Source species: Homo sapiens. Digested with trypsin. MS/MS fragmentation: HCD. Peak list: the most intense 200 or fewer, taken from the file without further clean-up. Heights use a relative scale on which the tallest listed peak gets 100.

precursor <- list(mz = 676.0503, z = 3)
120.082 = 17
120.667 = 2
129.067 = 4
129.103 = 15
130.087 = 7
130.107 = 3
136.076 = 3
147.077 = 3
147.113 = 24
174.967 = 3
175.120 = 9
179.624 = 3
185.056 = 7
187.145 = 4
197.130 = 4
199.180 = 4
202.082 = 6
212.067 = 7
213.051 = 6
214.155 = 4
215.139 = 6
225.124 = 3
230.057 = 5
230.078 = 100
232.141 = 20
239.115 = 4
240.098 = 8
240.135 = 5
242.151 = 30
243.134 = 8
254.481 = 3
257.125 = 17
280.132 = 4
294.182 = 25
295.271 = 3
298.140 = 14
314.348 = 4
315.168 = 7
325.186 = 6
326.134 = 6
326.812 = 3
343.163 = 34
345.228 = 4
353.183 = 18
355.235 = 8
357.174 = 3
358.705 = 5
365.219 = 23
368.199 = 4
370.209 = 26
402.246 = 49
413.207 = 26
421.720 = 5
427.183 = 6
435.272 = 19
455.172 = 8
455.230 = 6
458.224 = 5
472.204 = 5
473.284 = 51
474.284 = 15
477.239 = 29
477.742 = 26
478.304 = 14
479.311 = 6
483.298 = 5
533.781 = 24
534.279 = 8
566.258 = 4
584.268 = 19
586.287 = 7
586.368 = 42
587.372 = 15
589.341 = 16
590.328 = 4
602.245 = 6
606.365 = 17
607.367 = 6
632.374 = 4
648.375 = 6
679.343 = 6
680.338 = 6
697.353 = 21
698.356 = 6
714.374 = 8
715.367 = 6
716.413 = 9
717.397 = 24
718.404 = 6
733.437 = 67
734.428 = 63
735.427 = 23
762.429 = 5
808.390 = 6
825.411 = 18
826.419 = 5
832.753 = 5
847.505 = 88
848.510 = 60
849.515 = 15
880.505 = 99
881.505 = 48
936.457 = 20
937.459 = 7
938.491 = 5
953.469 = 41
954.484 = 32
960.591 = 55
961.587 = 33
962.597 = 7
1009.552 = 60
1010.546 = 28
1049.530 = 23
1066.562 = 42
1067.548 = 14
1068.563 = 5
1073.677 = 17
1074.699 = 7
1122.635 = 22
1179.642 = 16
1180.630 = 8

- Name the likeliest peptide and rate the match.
  (-17.03)-QKQSELQQLILQQIAFK - 0.99

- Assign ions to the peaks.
  120.08 [imm. F], 129.10 [y1-H2O], 130.09 [y1-NH3], 130.11 [y1-H2O 13C], 147.11 [y1], 214.16 [internal-LQ-CO], 215.14 [internal-EL-CO], 225.12 [internal-EL-H2O], 240.14 [b2], 242.15 [internal-LQ], 243.13 [internal-EL], 257.13 [internal-QQ], 294.18 [y2], 355.24 [internal-QLI], 365.22 [y3], 368.20 [b3], 370.21 [internal-LQQ], 413.21 [b7^2], 455.23 [b4], 458.22 [internal-QSEL], 477.24 [b8^2], 477.74 [b8^2 13C], 478.30 [y4], 479.31 [y4 13C], 533.78 [b9^2], 534.28 [b9^2 13C], 566.26 [b5-H2O], 584.27 [b5], 589.34 [y5-NH3], 590.33 [b10^2], 606.37 [y5], 607.37 [y5 13C], 679.34 [b6-H2O], 697.35 [b6], 698.36 [b6 13C], 717.40 [y6-NH3], 718.40 [y6-NH3 13C], 734.43 [y6], 735.43 [y6 13C], 808.39 [b7-NH3], 825.41 [b7], 826.42 [b7 13C], 847.51 [y7], 848.51 [y7 13C], 849.52 [y7 13C2], 953.47 [b8], 960.59 [y8], 961.59 [y8 13C], 962.60 [y8 13C2], 1049.53 [b9-NH3], 1066.56 [b9], 1073.68 [y9], 1179.64 [b10]